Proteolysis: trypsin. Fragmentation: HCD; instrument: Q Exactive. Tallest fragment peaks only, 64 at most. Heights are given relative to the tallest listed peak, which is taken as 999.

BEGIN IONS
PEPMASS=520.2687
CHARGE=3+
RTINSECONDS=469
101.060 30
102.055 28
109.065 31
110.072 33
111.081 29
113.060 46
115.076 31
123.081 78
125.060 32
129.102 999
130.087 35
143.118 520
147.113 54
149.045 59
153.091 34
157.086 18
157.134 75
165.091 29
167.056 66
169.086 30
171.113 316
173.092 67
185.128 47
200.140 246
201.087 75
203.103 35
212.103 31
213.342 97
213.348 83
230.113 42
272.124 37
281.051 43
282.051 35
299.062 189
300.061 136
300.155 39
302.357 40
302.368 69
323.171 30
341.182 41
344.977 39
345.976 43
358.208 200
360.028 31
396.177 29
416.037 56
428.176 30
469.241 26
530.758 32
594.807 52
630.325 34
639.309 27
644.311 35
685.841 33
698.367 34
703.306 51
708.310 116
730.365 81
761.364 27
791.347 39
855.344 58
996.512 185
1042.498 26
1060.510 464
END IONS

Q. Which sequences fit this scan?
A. VAEAKPTTM(ox)QQPNK
Est. probability: 0.99
Next best: none in contention

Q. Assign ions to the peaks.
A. {"Imm-E": 102.055, "y1-H2O": 129.102, "y1-NH3": 130.087, "a2": 143.118, "y1": 147.113, "b2": 171.113, "internal AEA": 272.124, "b3": 300.155, "y3-NH3": 341.182, "y3": 358.208, "y4-NH3": 469.241, "y9 2+": 530.758, "y10 2+": 594.807, "y11 2+": 630.325, "y12-H2O 2+": 685.841, "y13-CH4SO 2+": 698.367, "internal PTTM(ox)QQ": 703.306, "y13 2+": 730.365, "y6": 761.364, "y9-CH4SO": 996.512, "y9-H2O": 1042.498, "y9": 1060.510}

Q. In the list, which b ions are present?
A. b2 and b3.